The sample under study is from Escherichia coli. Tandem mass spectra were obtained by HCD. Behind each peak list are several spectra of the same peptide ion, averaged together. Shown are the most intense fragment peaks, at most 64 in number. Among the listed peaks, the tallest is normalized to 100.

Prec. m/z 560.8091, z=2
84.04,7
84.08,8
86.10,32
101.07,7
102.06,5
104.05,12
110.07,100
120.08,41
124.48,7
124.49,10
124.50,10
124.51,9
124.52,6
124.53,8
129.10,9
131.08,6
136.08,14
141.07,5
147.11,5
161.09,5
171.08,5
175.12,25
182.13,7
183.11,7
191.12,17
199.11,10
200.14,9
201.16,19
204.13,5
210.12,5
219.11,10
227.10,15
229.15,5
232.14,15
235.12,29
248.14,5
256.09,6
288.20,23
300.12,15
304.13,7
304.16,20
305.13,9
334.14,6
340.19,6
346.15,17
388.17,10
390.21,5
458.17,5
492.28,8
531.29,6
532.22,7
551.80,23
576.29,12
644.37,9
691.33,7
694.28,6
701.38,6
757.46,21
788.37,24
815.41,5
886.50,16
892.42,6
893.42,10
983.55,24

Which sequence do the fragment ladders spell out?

Precursor record: m/z 560.8091 | charge 2+ | neutral mass 1119.604 Da.

We read the y series from the C-terminus, starting from water plus a proton (19.018):
y1 175.12: +156.10 = R
y2 288.20: +113.08 = L/I
y4 531.29: +243.09 = a gap that could be D + Q, or E + N, or G + W
y5 644.37: +113.08 = L/I
y6 757.46: +113.09 = L/I
y7 886.50: +129.04 = E
y8 983.55: +97.05 = P
Interval from the last y ion to the full peptide (MH+): 137.06 = H

Result: HPELL[243.09]LR, incomplete where a mass is shown. Each L may be isoleucine.

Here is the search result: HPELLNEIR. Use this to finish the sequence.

243.09 = NE (calculated 243.086)
Peptide mass: 1119.604 Da (calculated).

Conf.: 99%
Annotated peaks:
y1	175.12
y2	288.20
y4	531.29
y5	644.37
y6	757.46
y7	886.50
y8	983.55
y8^2	492.28
b2	235.12
b3-H2O	346.15
b7-H2O	815.41
precursor-H2O^2	551.80
int. PE-CO	199.11
int. PE	227.10
int. PEL	340.19
immonium E-H2O	84.04
immonium L/I	86.10
immonium E	102.06
immonium H	110.07